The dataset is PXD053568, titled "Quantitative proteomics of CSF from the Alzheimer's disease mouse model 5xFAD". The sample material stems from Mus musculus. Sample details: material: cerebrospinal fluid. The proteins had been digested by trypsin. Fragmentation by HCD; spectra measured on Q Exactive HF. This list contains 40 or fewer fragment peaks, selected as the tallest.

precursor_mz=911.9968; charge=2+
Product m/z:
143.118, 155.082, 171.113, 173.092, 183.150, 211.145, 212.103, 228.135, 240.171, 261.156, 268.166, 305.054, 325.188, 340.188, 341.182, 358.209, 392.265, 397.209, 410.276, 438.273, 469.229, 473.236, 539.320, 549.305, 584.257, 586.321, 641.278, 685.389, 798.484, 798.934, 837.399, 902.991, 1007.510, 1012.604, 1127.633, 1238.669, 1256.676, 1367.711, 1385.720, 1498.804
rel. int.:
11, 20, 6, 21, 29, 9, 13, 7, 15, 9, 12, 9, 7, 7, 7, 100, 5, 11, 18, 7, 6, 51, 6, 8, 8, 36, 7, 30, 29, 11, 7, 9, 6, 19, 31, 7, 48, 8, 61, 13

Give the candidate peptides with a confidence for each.
GLGPIEEDTILVIDPNK (prob. 0.99)

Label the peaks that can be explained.
143.12 [a2], 155.08 [GP internal], 171.11 [b2], 183.15 [PI-CO internal], 211.15 [PI internal], 212.10 [PN internal], 228.14 [b3], 261.16 [y2], 268.17 [LGP internal], 325.19 [b4], 340.19 [PIE internal], 341.18 [y3-NH3], 358.21 [y3], 397.21 [GPIE internal], 410.28 [a5], 438.27 [b5], 469.23 [PIEE internal], 473.24 [y4], 549.31 [b6-H2O], 584.26 [PIEED internal], 586.32 [y5], 685.39 [y6], 902.99 [p-H2O++], 1007.51 [b10-H2O], 1012.60 [y9], 1127.63 [y10], 1238.67 [y11-H2O], 1256.68 [y11], 1367.71 [y12-H2O], 1385.72 [y12], 1498.80 [y13]

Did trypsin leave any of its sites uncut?
None were missed.

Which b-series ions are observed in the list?
b2, b3, b4 and b5.